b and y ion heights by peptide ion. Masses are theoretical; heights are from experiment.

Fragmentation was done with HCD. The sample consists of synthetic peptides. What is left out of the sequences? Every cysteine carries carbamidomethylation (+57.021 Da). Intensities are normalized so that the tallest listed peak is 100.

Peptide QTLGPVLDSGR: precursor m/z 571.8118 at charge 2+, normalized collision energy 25
175.12	1	y1
230.11	43	b2
232.14	4	y2
319.17	29	y3
323.68	1	y6(2+)
343.20	13	b3
372.21	73	y7(2+)
400.22	12	b4
400.72	40	y8(2+)
434.20	50	y4
457.26	22	y9(2+)
507.78	4	y10(2+)
547.28	85	y5
596.34	2	b6
646.35	12	y6
709.42	1	b7
743.40	85	y7
800.43	100	y8
824.45	1	b8
913.51	67	y9
1014.56	7	y10

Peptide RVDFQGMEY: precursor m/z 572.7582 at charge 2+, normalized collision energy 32
182.08	82	y1
256.18	3	b2
259.64	1	b4(2+)
311.12	6	y2
323.67	14	b5(2+)
352.18	15	b6(2+)
371.20	29	b3
417.70	1	b7(2+)
442.16	1	y3
482.22	1	b8(2+)
499.19	1	y4
518.27	15	b4
627.24	1	y5
646.33	28	b5
703.35	100	b6
834.39	55	b7
963.44	44	b8

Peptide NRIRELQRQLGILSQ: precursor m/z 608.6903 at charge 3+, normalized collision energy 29
147.08	99	y1
234.11	100	y2
270.67	6	b4(2+)
271.15	6	b2
335.19	16	b5(2+)
347.19	8	y3
517.30	3	y5
533.82	9	b8(2+)
597.84	4	b9(2+)
654.39	6	b10(2+)
682.90	7	b11(2+)
739.44	30	b12(2+)
777.46	11	y13(2+)
795.98	48	b13(2+)
839.50	14	b14(2+)
1155.68	3	y10

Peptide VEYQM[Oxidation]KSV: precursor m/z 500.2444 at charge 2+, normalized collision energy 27
118.09	6	y1
205.12	9	y2
229.12	87	b2
304.66	1	y5(2+)
333.21	10	y3
386.19	32	y6(2+)
392.18	5	b3
398.19	2	b6(2+)
441.70	12	b7(2+)
450.71	4	y7(2+)
480.25	21	y4
520.24	3	b4
608.31	15	y5
667.28	4	b5
771.37	100	y6
795.37	4	b6
882.40	13	b7
900.41	34	y7

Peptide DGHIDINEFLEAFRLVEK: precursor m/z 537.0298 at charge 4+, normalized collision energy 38
147.11	13	y1
276.16	3	y2
310.11	63	b3
423.20	26	b4
431.76	3	y7(2+)
496.28	13	y8(2+)
538.23	100	b5
552.82	13	y9(2+)
626.36	3	y10(2+)
644.41	2	y5
651.31	12	b6
765.35	6	b7
791.48	8	y6
862.51	16	y7
894.40	3	b8
991.56	14	y8
1104.64	2	y9

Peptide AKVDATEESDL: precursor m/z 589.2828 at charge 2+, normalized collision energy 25
132.10	46	y1
200.14	15	b2
247.13	48	y2
299.21	7	b3
334.16	17	y3
358.18	1	b7(2+)
414.23	17	b4
422.71	8	b8(2+)
463.20	9	y4
466.22	5	b9(2+)
485.27	20	b5
523.74	31	b10(2+)
586.32	19	b6
592.25	9	y5
693.29	9	y6
715.36	28	b7
764.33	4	y7
844.40	40	b8
879.36	2	y8
931.44	41	b9
978.43	7	y9
1046.46	100	b10

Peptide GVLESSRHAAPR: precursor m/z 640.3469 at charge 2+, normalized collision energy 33
157.10	14	b2
175.12	92	y1
270.18	32	b3
272.17	54	y2
441.24	100	y8(2+)
504.76	28	b10(2+)
551.30	75	y5
729.39	24	b7
937.48	22	b9
1008.52	73	b10
1123.60	39	y10

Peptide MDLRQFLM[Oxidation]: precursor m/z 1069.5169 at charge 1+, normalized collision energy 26
426.21	1	y3
516.26	3	b4
554.26	1	y4
644.32	1	b5
791.39	2	b6
823.45	100	y6
904.47	9	b7